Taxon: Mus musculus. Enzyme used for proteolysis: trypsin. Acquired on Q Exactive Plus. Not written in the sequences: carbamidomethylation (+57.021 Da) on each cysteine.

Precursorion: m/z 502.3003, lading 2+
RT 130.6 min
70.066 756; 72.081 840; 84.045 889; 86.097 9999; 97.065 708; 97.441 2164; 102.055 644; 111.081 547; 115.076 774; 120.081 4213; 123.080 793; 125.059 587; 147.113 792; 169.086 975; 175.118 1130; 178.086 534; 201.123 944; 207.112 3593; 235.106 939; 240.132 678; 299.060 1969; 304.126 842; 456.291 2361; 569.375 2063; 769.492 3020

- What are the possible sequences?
  1) SFSLLAPIR	98%

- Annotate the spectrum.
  [(175.118, "y1"), (456.291, "y4"), (569.375, "y5"), (769.492, "y7"), (235.106, "b2"), (304.126, "b3-H2O"), (207.112, "a2"), (201.123, "int(SL)"), (70.066, "imm(P)"), (86.097, "imm(L/I)"), (120.081, "imm(F)")]

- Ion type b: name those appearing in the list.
  b2.

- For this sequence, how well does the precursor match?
  Calculated m/z 502.3004 implies an error of -0.2 ppm.

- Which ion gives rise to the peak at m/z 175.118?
  m/z 175.118 is identified as y1, representing the last residue (R), charge 1+.

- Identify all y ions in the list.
  y1, y4, y5 and y7.